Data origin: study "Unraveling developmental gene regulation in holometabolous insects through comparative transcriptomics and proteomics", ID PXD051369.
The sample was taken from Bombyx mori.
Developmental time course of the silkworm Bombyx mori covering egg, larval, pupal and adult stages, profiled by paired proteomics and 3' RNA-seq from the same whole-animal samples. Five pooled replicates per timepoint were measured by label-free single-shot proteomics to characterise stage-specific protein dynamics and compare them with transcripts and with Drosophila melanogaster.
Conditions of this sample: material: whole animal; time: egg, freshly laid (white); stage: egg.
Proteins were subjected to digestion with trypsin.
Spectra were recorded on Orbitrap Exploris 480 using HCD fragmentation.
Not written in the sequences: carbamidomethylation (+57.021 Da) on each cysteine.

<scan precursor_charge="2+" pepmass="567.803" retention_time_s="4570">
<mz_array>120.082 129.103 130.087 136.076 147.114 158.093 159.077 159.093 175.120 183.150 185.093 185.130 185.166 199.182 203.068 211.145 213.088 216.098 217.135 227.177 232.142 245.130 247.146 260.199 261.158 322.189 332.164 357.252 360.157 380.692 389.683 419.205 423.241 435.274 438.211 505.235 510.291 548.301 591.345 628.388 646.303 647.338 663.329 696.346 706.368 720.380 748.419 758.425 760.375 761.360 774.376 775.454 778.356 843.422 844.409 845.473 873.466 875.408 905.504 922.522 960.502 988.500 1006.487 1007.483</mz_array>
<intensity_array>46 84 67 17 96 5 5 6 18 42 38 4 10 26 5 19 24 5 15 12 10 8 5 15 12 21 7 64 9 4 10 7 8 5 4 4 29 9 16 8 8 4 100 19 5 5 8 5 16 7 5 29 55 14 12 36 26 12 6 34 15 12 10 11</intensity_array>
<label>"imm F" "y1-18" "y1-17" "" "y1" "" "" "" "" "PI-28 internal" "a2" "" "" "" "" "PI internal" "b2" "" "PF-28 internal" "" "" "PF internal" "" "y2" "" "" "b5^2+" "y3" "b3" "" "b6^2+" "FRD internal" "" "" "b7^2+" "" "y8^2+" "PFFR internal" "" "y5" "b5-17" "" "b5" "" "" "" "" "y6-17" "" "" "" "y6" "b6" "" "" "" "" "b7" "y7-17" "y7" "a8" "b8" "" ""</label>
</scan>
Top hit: DPFFRDPIK
Estimated confidence: 0.99
Formula: C54H79N13O14; Intensity explained: 70%; Backbone bonds with an ion: 8 of 8; Neutral mass: 1133.591 Da